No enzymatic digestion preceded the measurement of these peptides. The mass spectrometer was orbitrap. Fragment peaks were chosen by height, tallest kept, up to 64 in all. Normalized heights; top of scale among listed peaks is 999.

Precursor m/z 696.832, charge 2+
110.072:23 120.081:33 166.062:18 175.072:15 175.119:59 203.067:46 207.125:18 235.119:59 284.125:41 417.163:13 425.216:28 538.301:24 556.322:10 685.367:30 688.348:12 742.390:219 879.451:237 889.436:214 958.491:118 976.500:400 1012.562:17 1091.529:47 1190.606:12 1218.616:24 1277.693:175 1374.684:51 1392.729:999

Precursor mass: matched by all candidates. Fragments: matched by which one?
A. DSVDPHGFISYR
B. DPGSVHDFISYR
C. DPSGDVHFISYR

It's A: DSVDPHGFISYR. Matched b and y ions stand at 11 for A, 4 for B and 4 for C.

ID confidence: 0.99
Peak assignments: y8 = 976.500 | y7 = 879.451 | y6 = 742.390 | y8-H2O = 958.491 | y1 = 175.119 | int PH = 235.119 | y9 = 1091.529 | b2 = 203.067 | b3-H2O = 284.125 | immonium F = 120.081 | y5 = 685.367 | y3 = 425.216 | y4 = 538.301 | immonium H = 110.072 | int PH-CO = 207.125 | a2 = 175.072 | b4 = 417.163 | y10 = 1190.606